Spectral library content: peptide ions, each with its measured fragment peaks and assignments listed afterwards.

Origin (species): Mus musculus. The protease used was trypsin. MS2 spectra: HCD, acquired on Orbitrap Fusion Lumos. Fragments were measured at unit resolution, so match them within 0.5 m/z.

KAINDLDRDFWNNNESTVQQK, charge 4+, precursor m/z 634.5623
129.1 34 y1-H2O
130.1 22
147.1 20 y1
159.1 19 immonium W
173.2 12
201.2 12
211.1 11
216.2 18
244.2 11
257.1 11 y2-H2O
385.3 12 y3-H2O
386.2 20 y3-NH3 or b7(2+)
403.3 23 y3
449.7 15
502.3 29 y4
521.2 17 b9(2+)
542.3 21 b5
567.4 20
572.7 23
595.0 62 b10(2+)
603.3 52 y5
626.2 74
630.4 57 parent-H2O(4+)
690.3 100 y6
731.0 17
736.3 15
741.8 15 y18(3+)
744.6 41 b12(2+)
745.4 47
793.5 20
802.0 55 b13(2+)
802.9 24
819.4 23 y7
850.5 28
851.5 21
859.1 34 b14(2+)
915.6 11
923.6 21 b15(2+)
991.7 11
1052.4 11
Chance of being right: 99%

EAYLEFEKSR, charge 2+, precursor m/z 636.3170
129.1 23
136.1 43 immonium Y
173.1 14 a2
175.1 9 y1
201.1 32 b2
243.2 7
249.1 8
262.2 8 y2
276.1 9
277.3 9
318.1 7
346.2 11 b3-H2O
364.1 22 b3
389.4 8 y6-H2O(2+)
390.3 16 y3
398.2 7 y6(2+)
404.4 7
409.8 8
422.6 8
444.8 9
454.9 19 y7(2+)
477.1 7 b4
519.2 14 y4
536.5 56 y8(2+)
572.0 15 y9(2+)
585.5 7
618.7 14
627.5 100 parent-H2O(2+)
666.4 34 y5
667.3 19
700.5 6
777.4 6 y6-H2O
779.7 6
795.4 63 y6
796.4 26 y6 iso1
908.5 27 y7
909.6 18 y7 iso1
924.0 6
1071.6 15 y8
1072.7 7 y8 iso1
Chance of being right: 99%